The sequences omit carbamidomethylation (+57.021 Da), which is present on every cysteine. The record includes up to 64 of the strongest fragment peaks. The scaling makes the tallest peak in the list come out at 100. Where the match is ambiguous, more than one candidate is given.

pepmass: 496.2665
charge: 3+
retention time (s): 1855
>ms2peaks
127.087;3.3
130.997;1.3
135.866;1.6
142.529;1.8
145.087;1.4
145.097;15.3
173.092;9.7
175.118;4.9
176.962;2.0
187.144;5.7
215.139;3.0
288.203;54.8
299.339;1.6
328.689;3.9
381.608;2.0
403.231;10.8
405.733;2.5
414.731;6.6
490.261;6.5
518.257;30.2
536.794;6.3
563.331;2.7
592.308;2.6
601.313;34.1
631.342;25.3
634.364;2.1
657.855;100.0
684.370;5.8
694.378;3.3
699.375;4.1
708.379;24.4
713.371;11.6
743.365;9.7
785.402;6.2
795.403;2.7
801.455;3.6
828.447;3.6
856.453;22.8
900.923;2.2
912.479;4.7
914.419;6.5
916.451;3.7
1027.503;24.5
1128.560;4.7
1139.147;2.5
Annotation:
mz,ion
175.118,y1
288.203,y2
403.231,y3
518.257,y4
631.342,y5
536.794,y9^2
601.313,y10^2
657.855,y11^2
708.379,y12^2
173.092,b2
743.365,b7
856.453,b8
592.308,y10-H2O^2
699.375,y12-H2O^2
145.097,a2
490.261,precursor-H2O^3
187.144,int(TI-CO)
215.139,int(TI)
Possible identities:
1) ATIERDGLLDDLR: 99%
PTMs: none
Formula: C62H107N19O23
Bonds covered: 10 of 12
Protein: aconitate hydratase (acoA3, A0A0D8FRU2)
Location: 403-415

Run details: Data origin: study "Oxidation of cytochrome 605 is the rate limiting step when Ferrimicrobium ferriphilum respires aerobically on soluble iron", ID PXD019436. organism=Ferrimicrobium acidiphilum DSM 19497. The sample: strain: DSM 19497; material: cells. Enzymatic digestion was performed using trypsin. Instrument: Orbitrap Fusion, HCD.